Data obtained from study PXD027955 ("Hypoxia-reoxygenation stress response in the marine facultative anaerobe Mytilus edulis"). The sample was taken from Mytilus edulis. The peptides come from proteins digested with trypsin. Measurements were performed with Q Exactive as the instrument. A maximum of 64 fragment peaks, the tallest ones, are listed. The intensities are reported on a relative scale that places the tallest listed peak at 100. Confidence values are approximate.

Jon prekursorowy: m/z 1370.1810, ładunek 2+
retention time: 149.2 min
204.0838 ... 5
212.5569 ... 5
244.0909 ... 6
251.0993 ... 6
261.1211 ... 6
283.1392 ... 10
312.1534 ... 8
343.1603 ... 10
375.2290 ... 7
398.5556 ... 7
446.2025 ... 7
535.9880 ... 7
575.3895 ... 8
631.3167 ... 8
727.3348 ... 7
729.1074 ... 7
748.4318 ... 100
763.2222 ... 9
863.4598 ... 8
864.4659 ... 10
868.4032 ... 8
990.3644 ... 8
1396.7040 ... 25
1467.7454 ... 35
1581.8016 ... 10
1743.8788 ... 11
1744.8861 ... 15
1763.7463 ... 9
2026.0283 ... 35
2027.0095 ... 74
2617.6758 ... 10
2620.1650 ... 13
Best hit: VDQLEEPGQYIAGFITDDPYLVTR (prob. 0.90)
Mods: none
Formula: C124H187N29O41
Theoretical neutral mass: 2738.3439 Da
Precursor error: +1.3 ppm
Bond coverage: 9 of 23
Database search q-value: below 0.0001
Taxon: Mytilus edulis
Peak annotations: 748.4318 is y6, 2026.0283 is y18, 1467.7454 is y13, 1396.7040 is y12, 1744.8861 is y15 13C, 1743.8788 is y15, 283.1392 is int. PGQ, 343.1603 is b3, 863.4598 is y7, 868.4032 is b8, 446.2025 is int. PGQY, 375.2290 is y3, 244.0909 is int. DQ, 261.1211 is int. PY